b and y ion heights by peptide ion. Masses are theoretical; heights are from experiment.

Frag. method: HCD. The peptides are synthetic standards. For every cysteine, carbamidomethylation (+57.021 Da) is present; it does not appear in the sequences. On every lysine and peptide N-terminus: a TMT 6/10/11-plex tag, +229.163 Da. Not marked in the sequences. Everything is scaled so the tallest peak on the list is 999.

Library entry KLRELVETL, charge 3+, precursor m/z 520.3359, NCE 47
-----
(132.1019 : 999) y1
(233.1496 : 555) y2
(294.2177 : 194) b1++
(350.7597 : 250) b2++
(428.8103 : 389) b3++
(493.3316 : 916) b4++
(549.8736 : 860) b5++
(599.4078 : 389) b6++
(663.9291 : 305) b7++
-----

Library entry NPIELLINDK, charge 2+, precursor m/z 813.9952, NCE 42
-----
(344.2131 : 999) b1
(376.2757 : 709) y1
(441.2659 : 210) b2
(491.3027 : 140) y2
(537.3239 : 30) y7++
(554.3500 : 180) b3
(605.3456 : 290) y3
(683.3926 : 440) b4
(718.4297 : 200) y4
(796.4766 : 270) b5
(831.5137 : 130) y5
(909.5607 : 160) b6
(944.5978 : 80) y6
(1022.6448 : 40) b7
(1073.6404 : 70) y7
(1186.7245 : 20) y8
(1251.7146 : 20) b9
(1283.7772 : 80) y9
-----

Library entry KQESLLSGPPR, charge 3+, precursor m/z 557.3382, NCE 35
-----
(175.1190 : 180) y1
(272.1717 : 20) y2
(294.2177 : 140) b1++
(358.2470 : 120) b2++
(369.2245 : 100) y3
(370.2267 : 20) y7++
(422.7683 : 380) b3++
(426.2459 : 120) y4
(466.2843 : 460) b4++
(513.2780 : 340) y5
(522.8263 : 699) b5++
(579.3683 : 420) b6++
(587.4281 : 30) b1
(622.8843 : 300) b7++
(626.3621 : 210) y6
(651.3951 : 999) b8++
(699.9215 : 50) b9++
(739.4461 : 100) y7
(748.4479 : 140) b10++
(826.4781 : 160) y8
(931.5613 : 20) b4
(955.5208 : 50) y9
(1044.6454 : 20) b5
(1083.5793 : 60) y10
-----

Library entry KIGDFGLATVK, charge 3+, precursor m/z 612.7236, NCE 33
-----
(294.2177 : 40) b1++
(350.7597 : 50) b2++
(376.2757 : 230) y1
(379.2704 : 30) b3++
(436.7839 : 999) b4++
(475.3441 : 170) y2
(510.3181 : 140) b5++
(538.8289 : 320) b6++
(576.3918 : 310) y3
(587.4281 : 20) b1
(595.3709 : 579) b7++
(630.8895 : 440) b8++
(647.4290 : 320) y4
(681.4133 : 160) b9++
(730.9475 : 40) b10++
(760.5130 : 50) y5
(817.5345 : 70) y6
(872.5605 : 20) b4
(964.6029 : 160) y7
(1076.6505 : 10) b6
(1136.6512 : 20) y9
(1249.7354 : 10) y10
-----

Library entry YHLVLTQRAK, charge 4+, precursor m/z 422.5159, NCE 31
-----
(265.6499 : 250) b2++
(322.1919 : 150) b3++
(366.2399 : 40) y4++
(371.7261 : 60) b4++
(376.2757 : 70) y1
(393.2336 : 230) b1
(416.7637 : 250) y5++
(428.2681 : 10) b5++
(432.2767 : 20) y9+++
(447.3128 : 70) y2
(473.3058 : 999) y6++
(522.8400 : 999) y7++
(530.2924 : 769) b2
(579.3820 : 250) y8++
(643.3765 : 120) b3
(742.4449 : 20) b4
-----

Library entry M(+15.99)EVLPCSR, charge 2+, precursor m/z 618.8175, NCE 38
-----
(175.1190 : 999) y1
(262.1510 : 289) y2
(377.2056 : 253) b1
(506.2482 : 205) b2
(519.2344 : 746) y4
(605.3166 : 457) b3
(632.3185 : 349) y5
(718.4007 : 493) b4
(731.3868 : 614) y6
(860.4294 : 650) y7
-----